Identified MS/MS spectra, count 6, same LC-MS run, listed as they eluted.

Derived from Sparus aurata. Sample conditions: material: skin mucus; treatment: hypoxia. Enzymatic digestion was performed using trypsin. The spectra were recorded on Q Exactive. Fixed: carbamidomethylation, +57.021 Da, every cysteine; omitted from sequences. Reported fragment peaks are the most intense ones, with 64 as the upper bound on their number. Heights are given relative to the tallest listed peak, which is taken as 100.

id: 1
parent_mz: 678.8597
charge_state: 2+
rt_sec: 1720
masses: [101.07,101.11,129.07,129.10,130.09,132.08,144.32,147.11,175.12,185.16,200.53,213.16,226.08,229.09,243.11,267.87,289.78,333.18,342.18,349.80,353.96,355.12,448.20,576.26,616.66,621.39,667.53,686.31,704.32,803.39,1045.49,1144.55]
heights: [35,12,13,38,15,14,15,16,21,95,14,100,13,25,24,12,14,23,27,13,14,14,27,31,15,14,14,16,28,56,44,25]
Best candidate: IVVNQVQGADGEK
Conf.: 99%
Other contenders: none close
Share of listed intensity explained: 73%
Taxon: Sparus aurata
Neutral mass: 1355.705 Da
Assignments: 147.11 [y1+]; 333.18 [y3+]; 448.20 [y4+]; 576.26 [y6+]; 704.32 [y7+]; 803.39 [y8+]; 1045.49 [y10+]; 1144.55 [y11+]; 213.16 [b2+]; 129.10 [y1-H2O+]; 130.09 [y1-NH3+]; 686.31 [y7-H2O+]; 185.16 [a2+]; 129.07 [internal GA]; 243.11 [internal NQ]; 342.18 [internal VNQ]; 101.07 [immonium Q]

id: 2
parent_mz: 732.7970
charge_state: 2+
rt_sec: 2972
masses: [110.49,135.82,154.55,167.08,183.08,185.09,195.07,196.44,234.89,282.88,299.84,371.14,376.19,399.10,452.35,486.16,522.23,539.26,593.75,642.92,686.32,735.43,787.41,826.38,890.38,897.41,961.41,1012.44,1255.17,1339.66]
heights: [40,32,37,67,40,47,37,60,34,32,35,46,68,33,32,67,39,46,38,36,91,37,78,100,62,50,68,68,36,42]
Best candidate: EMQDAGM(ox)FYSNR
Conf.: 90%
Other contenders: none close
Share of listed intensity explained: 50%
Taxon: Sparus aurata
Neutral mass: 1463.579 Da
Assignments: 376.19 [y3+]; 539.26 [y4+]; 686.32 [y5+]; 890.38 [y7+]; 961.41 [y8+]; 522.23 [y4-NH3+]; 826.38 [y7-CH4SO+]; 897.41 [y8-CH4SO+]; 1012.44 [y9-CH4SO+]; 593.75 [y10-H2O++]; 371.14 [b3-H2O+]; 486.16 [b4-H2O+]

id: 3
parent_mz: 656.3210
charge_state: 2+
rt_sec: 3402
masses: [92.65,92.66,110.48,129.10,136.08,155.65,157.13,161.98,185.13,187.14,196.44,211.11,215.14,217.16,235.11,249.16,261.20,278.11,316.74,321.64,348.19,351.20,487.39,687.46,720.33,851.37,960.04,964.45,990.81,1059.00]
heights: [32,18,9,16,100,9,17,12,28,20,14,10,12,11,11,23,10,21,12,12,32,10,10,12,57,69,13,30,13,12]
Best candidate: ALYIMGGNTESR
Conf.: 90%
Other contenders: none close
Share of listed intensity explained: 51%
Taxon: Sparus aurata
Neutral mass: 1310.627 Da
Assignments: 720.33 [y7+]; 851.37 [y8+]; 964.45 [y9+]; 185.13 [b2+]; 348.19 [b3+]; 157.13 [a2+]; 136.08 [immonium Y]

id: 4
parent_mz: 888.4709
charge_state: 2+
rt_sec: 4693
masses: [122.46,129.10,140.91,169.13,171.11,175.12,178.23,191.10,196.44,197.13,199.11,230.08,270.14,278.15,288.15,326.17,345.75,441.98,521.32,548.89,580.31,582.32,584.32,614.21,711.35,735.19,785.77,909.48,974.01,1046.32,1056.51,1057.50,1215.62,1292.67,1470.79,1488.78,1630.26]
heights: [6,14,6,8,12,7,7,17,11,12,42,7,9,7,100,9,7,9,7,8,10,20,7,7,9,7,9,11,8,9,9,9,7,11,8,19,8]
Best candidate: GAKPEVPVMPQGTPVPTA
Conf.: 90%
Other contenders: none close
Share of listed intensity explained: 61%
Taxon: Sparus aurata
Neutral mass: 1774.927 Da
Assignments: 191.10 [y2+]; 288.15 [y3+]; 582.32 [b6+]; 909.48 [b9+]; 1292.67 [b13+]; 1488.78 [b15+]; 270.14 [y3-H2O+]; 1470.79 [b15-H2O+]; 169.13 [internal VP-CO]; 171.11 [internal TP-CO]; 197.13 [internal VP]; 199.11 [internal TP]; 326.17 [internal PEV]; 580.31 [internal PQGTPV]

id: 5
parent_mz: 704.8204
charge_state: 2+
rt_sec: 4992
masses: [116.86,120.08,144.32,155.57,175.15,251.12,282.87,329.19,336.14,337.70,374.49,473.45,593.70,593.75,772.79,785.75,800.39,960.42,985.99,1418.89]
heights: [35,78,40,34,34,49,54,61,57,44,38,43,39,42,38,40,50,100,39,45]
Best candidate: MFGICVQEDGPR
Conf.: 90%
Other contenders: none close
Share of listed intensity explained: 41%
Taxon: Sparus aurata
Neutral mass: 1407.626 Da
Assignments: 329.19 [y3+]; 800.39 [y7+]; 960.42 [y8+]; 336.14 [b3+]; 251.12 [a2+]; 120.08 [immonium F]

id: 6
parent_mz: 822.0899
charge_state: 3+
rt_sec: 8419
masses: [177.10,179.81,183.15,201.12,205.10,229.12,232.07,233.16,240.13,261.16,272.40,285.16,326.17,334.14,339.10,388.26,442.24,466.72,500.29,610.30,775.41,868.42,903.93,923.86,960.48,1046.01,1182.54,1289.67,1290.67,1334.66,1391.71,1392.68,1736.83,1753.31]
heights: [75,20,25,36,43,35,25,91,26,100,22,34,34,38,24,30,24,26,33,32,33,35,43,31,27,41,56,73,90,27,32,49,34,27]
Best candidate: IFIGNLACNATPEELRELFEK
Conf.: 90%
Other contenders: none close
Share of listed intensity explained: 39%
Taxon: Sparus aurata
Neutral mass: 2463.248 Da
Assignments: 1289.67 [y10+]; 868.42 [y14++]; 903.93 [y15++]; 960.48 [y16++]; 1046.01 [y18++]; 261.16 [b2+]; 233.16 [a2+]; 285.16 [internal IGN]; 1290.67 [y10+ isotope]
Probable co-eluting peptide: GFEVLYMTEPIDEYCVQQLK (3+, m/z 821.39): 205.10 [b2+]; 334.14 [b3+]; 388.26 [y3+]; 775.41 [y6+]; 1182.54 [y9+]; 1392.68 [y11+]